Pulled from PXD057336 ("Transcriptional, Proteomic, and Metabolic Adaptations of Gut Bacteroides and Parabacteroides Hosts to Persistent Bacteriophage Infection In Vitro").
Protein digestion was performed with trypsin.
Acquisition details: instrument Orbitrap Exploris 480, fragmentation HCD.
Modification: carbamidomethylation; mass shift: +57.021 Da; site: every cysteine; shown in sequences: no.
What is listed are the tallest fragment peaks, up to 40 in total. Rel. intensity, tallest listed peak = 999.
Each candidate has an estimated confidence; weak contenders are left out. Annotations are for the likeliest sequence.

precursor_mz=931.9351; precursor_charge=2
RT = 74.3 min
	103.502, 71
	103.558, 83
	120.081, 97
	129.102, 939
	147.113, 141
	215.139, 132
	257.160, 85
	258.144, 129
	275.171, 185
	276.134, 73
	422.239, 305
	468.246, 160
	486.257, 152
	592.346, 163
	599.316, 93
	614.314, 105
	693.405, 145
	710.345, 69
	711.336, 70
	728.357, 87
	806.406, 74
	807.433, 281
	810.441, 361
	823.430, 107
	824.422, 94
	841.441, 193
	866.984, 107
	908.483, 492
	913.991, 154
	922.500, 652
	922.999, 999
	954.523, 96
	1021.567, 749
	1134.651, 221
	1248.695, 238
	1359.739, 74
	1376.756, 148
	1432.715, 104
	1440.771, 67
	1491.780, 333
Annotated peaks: 1432.715 = y13
Interpretation: NGDGSPVECVISDSTIGR, probability 60%; KMKDDDASFIGSQYEK at M+1, probability 15%
Observed mass: 1861.856 Da
Likely co-fragmented peptide: ELKDQNILTNTGLFQK, charge 2, m/z 931.50; its peaks: 147.113 = y1, 275.171 = y2, 422.239 = y3, 486.257 = b4, 592.346 = y5, 614.314 = b5, 728.357 = b6, 807.433 = y7, 841.441 = b7, 908.483 = y8, 954.523 = b8, 1021.567 = y9, 1134.651 = y10, 1248.695 = y11, 1376.756 = y12, 1440.771 = b13, 1491.780 = y13